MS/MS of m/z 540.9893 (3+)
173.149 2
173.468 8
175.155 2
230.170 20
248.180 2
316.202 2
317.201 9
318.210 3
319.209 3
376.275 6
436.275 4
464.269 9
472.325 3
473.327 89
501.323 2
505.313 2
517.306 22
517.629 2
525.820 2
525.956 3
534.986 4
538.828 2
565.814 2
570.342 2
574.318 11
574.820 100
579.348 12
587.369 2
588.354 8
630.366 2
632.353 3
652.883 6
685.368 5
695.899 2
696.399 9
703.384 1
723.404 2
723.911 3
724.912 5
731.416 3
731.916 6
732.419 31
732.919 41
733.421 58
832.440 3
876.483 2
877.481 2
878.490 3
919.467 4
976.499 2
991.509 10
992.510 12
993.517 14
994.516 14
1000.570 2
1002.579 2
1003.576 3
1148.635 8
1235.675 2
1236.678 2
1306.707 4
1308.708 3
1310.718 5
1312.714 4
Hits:
  [+229.1629]-SFPK[+229.1629]DDPK[+229.1629] | near certain
Mods: a TMT 6/10/11-plex tag on the N-terminus, a TMT 6/10/11-plex tag on K4 and a TMT 6/10/11-plex tag on K8 | Elemental formula: C66[13C]12H124N13[15N]3O20 | Calculated mass: 1619.9491 Da | Precursor error: -1.9 ppm | Cleavages seen: 6 of 7 | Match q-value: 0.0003 | Protein match: Large ribosomal subunit protein uL3 (CTHT_0004490, G0RXW1) | Protein positions: 31-38 | Order taken from the database: P3-K4
Peaks accounted for:
173.149 2 none
173.468 8 none
175.155 2 none
230.170 20 cleaved tag
248.180 2 none
316.202 2 none
317.201 9 b1
318.210 3 none
319.209 3 none
376.275 6 y1
436.275 4 a2
464.269 9 b2
472.325 3 none
473.327 89 y2
501.323 2 none
505.313 2 none
517.306 22 b5²⁺
517.629 2 none
525.820 2 none
525.956 3 none
534.986 4 parent-H2O³⁺
538.828 2 none
565.814 2 b6-H2O²⁺
570.342 2 y3-H2O
574.318 11 none
574.820 100 b6²⁺
579.348 12 y6²⁺
587.369 2 none
588.354 8 y3
630.366 2 none
632.353 3 none
652.883 6 y7²⁺
685.368 5 y4-H2O
695.899 2 none
696.399 9 none
703.384 1 y4
723.404 2 none
723.911 3 none
724.912 5 none
731.416 3 none
731.916 6 none
732.419 31 none
732.919 41 none
733.421 58 none
832.440 3 none
876.483 2 none
877.481 2 none
878.490 3 none
919.467 4 none
976.499 2 none
991.509 10 none
992.510 12 none
993.517 14 none
994.516 14 none
1000.570 2 none
1002.579 2 none
1003.576 3 none
1148.635 8 b6
1235.675 2 none
1236.678 2 none
1306.707 4 none
1308.708 3 none
1310.718 5 none
1312.714 4 none

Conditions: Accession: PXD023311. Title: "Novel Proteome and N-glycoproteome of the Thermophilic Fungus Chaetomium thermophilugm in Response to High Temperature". Species of origin: Thermochaetoides thermophila. The sample: strain: CGMCC 3.17990; material: mycelium; medium: CCM medium; time: 3 days growth; temperature: 30, 50 and 55 °C mixed in one TMT set; fraction: 4. The digestion used trypsin. The spectra come from Q Exactive Plus, and fragmentation was by HCD.